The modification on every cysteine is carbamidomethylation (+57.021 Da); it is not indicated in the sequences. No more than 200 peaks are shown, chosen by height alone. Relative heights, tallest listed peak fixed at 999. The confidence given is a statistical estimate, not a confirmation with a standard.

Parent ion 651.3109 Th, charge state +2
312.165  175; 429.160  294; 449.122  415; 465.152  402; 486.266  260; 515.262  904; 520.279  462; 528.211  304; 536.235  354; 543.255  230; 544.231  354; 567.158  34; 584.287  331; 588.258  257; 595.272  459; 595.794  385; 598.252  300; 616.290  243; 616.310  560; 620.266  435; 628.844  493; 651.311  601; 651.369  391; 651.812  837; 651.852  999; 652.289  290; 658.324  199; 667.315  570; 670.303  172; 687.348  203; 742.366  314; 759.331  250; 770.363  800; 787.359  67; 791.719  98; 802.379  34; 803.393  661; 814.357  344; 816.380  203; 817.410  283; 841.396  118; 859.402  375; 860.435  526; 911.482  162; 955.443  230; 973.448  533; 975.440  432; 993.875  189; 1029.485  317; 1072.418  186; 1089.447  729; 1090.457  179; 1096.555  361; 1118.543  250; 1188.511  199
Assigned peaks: 515.262 -> y5, 616.310 -> y6 +T, 802.379 -> y7 +W, 859.402 -> y8 +G, 1089.447 -> y10 +DD, 1188.511 -> y11 +V, 787.359 -> b7, 312.165 -> y3-NH3, 841.396 -> y8-H2O, 1072.418 -> y10-NH3, 536.235 -> y10-H2O^2+, 651.311 -> parent^2+, 651.812 -> parent^2+ 13C, 1090.457 -> y10 13C
What it could be: {"LVDDGWTGEPGR": "near certain, 99%"}
Theoretical neutral mass: 1300.6048 Da | Intensity explained: 27% | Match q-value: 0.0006 | Protein match: Flagellar associated protein (CHLRE_03g171900v5, A0A2K3DX53) | Taxon: Chlamydomonas reinhardtii | Neutral mass: 1300.607 Da | Order not fixed by the main ion series: G8-R12

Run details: Taxonomy: Chlamydomonas reinhardtii. Protein cleavage by trypsin. MS instrument: Q Exactive.